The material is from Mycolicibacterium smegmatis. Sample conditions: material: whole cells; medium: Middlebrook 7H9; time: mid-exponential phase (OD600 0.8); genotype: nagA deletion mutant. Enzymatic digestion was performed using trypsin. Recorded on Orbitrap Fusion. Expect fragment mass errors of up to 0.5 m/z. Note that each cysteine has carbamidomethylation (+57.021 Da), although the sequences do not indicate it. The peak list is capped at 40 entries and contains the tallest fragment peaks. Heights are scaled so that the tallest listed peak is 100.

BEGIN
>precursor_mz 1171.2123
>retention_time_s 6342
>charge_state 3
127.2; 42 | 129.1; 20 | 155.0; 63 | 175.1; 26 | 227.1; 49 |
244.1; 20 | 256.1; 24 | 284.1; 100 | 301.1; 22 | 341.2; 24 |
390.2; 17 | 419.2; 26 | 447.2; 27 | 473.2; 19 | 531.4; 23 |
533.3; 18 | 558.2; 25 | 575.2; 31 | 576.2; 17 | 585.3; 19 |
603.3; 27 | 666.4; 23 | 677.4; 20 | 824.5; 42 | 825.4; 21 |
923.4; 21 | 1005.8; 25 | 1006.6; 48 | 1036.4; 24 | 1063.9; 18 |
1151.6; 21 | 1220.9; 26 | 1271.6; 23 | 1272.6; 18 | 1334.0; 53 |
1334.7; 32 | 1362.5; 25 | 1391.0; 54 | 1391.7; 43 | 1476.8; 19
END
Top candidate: GPEYGVEGGPEANEDRYIEIWNLVFMQNER - 0.99
Mass error: +0.0 ppm
Explained intensity: 60%
Cleavages seen: 15 of 29
Measured neutral mass: 3510.615 Da
Assignments: 127.2 -> a2 | 155.0 -> b2 | 175.1 -> y1 | 256.1 -> a3 | 284.1 -> b3 | 419.2 -> a4 | 447.2 -> b4 | 575.2 -> a6 | 585.3 -> b6-H2O | 603.3 -> b6 | 677.4 -> y5 | 824.5 -> y6 | 825.4 -> y6 13C | 923.4 -> y7 | 1005.8 -> y15++ | 1036.4 -> y8 | 1063.9 -> y16++ | 1220.9 -> y19++ | 1334.0 -> y21++ | 1362.5 -> y22++ | 1391.0 -> y23++